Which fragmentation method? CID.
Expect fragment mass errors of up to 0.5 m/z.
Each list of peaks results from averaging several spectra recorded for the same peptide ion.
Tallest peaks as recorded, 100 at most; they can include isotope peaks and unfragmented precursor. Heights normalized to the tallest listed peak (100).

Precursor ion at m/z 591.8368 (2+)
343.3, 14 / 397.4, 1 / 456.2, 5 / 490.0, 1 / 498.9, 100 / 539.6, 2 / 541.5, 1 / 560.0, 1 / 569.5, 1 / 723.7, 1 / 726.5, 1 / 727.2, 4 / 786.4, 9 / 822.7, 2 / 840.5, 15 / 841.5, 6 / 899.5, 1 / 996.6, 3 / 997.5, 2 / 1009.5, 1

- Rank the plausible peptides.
  VSPLGC[+57.0215]LLPAR - 0.99

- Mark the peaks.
  343.3 → y3+
456.2 → y4+
498.9 → y9++
727.2 → b7+
786.4 → y7+
822.7 → b8-H2O+
840.5 → b8+
841.5 → b8+ isotope
996.6 → y9+
997.5 → y9+ isotope

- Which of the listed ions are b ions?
  b7 and b8.

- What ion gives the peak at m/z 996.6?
  The peak at m/z 996.6 comes from y9+, that is, the last 9 residues (PLGCLLPAR), charge 1+.